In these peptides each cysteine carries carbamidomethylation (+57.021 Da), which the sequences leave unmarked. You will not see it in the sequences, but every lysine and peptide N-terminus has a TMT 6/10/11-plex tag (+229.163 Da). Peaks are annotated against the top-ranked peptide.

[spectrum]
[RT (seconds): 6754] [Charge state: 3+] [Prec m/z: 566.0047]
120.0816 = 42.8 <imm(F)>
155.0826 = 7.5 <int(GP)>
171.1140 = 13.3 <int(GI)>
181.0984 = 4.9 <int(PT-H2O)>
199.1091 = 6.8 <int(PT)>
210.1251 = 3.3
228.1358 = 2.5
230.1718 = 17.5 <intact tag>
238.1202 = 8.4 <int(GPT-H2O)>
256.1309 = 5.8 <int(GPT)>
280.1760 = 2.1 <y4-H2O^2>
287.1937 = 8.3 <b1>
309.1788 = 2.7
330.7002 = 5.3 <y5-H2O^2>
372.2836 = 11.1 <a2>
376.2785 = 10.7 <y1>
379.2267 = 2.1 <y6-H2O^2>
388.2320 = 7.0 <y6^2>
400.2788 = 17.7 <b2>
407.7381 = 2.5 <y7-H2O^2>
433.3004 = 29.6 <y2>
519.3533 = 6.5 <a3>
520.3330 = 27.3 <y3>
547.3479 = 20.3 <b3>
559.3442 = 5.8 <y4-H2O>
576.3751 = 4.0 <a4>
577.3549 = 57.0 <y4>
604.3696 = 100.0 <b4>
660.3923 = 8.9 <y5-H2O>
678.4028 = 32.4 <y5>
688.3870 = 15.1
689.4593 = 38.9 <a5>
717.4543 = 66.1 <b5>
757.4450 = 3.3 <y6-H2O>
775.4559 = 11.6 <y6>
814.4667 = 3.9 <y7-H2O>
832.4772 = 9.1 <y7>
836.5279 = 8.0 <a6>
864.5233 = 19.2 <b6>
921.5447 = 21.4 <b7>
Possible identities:
* GLFGIFGPTGSGK (99%)
Chemical formula: C74[13C]8H128N16[15N]2O20
Calculated mass: 1694.9761 Da
Error: +9.5 ppm
Matched intensity: 96%
Cleavages seen: 12 of 12
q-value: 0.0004
Organism: Desulfitobacterium hafniense
Measured neutral mass: 1694.992 Da

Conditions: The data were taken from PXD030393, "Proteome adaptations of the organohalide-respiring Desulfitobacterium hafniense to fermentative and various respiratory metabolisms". The sample is from Desulfitobacterium hafniense DCB-2. Sample details: strain: DCB-2; material: cells; extract: OFF-Gel peptide fraction; fraction: 12. Protease: trypsin. Setup: Orbitrap Fusion Lumos, HCD.